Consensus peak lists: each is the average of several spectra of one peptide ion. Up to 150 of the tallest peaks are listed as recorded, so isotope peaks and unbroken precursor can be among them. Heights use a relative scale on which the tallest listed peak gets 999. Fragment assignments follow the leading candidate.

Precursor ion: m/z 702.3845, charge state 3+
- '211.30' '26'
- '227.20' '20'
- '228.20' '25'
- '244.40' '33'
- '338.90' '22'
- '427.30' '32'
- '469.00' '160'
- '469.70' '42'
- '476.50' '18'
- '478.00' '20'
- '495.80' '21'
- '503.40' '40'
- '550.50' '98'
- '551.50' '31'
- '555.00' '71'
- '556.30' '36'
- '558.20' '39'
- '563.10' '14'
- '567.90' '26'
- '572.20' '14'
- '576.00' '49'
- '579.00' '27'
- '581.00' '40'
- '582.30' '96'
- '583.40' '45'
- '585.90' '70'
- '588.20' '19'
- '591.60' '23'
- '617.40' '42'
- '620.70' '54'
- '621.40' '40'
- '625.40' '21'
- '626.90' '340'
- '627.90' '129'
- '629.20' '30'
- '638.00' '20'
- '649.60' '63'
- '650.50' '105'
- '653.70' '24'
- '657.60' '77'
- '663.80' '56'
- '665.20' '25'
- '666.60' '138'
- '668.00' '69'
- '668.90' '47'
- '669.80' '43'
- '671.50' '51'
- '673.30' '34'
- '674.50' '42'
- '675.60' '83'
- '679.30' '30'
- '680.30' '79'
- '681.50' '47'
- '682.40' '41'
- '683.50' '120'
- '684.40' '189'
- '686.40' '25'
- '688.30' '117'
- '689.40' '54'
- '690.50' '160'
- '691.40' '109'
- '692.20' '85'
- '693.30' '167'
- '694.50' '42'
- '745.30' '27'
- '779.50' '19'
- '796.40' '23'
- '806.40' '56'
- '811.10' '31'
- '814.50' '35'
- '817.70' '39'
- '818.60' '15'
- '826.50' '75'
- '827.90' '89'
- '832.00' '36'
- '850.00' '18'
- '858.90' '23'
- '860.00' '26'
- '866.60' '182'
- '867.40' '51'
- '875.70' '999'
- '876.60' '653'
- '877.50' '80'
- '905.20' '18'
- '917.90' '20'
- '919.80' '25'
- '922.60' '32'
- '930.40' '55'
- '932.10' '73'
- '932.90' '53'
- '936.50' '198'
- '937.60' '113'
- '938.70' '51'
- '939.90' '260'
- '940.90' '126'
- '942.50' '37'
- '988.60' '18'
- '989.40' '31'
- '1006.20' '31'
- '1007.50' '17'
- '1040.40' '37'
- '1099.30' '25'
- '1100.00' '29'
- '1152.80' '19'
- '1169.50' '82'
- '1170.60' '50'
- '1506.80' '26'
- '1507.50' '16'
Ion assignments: 582.30 is y5, 936.50 is y8 +PEK, 469.00 is y8^2, 550.50 is y9^2 +Y, 650.50 is y11^2 +VT, 875.70 is y15^2, 939.90 is y16^2 +K, 626.90 is y16^3, 228.20 is b2 +VQ, 806.40 is b7, 1169.50 is b10 +VTY, 811.10 is b14^2, 693.30 is y6-NH3, 866.60 is y15-H2O^2, 673.30 is b6-H2O, 583.40 is y5 isotope, 937.60 is y8 isotope, 1170.60 is b10 isotope
Top candidate: VQKPHTDVTYPEKPLQPK
Estimated confidence: 0.99
Modifications: none
Calculated mass: 2104.1317 Da
Explained intensity: 39%
Backbone bonds with an ion: 7 of 17

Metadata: The sample was obtained from Rattus norvegicus. Fragmentation type: CID. Fragment m/z values are accurate only to about 0.5.